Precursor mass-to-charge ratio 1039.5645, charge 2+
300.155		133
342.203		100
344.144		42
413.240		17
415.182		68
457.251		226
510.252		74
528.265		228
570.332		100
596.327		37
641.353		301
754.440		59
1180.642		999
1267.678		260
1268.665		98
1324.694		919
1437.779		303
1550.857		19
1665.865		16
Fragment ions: 300.155: b3, 342.203: int LDL, 344.144: int DLD, 413.240: b4, 415.182: int ADLD, 457.251: y4, 510.252: b5-H2O, 528.265: b5, 570.332: y5, 641.353: b6, 754.440: b7, 1180.642: y12, 1267.678: y13, 1324.694: b14, 1437.779: b15, 1550.857: y16, 1665.865: y17
Rank 1: LADLDLLGSPGSANLALGPQR
Assignment confidence: confident, 99%
Lower-ranked matches: none
Modified residues: none | Elemental formula: C90H152N26O30 | Mass error: -1.1 ppm | Share of listed intensity explained: 97% | Organism: Pseudomonas putida | Neutral mass: 2077.114 Da | Order not shown by the fragments: L1-D3, P10-N14, G18-R21

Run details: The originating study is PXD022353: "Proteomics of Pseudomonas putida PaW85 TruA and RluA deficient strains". Biological source: Pseudomonas putida KT2440. Sample conditions: strain: PaW85 (KT2440 isogenic); material: whole cells; genotype: truA deletion; medium: M9 glucose + casamino acids; time: mid-log phase. enzyme=trypsin. Acquisition instrument: LTQ Orbitrap XL.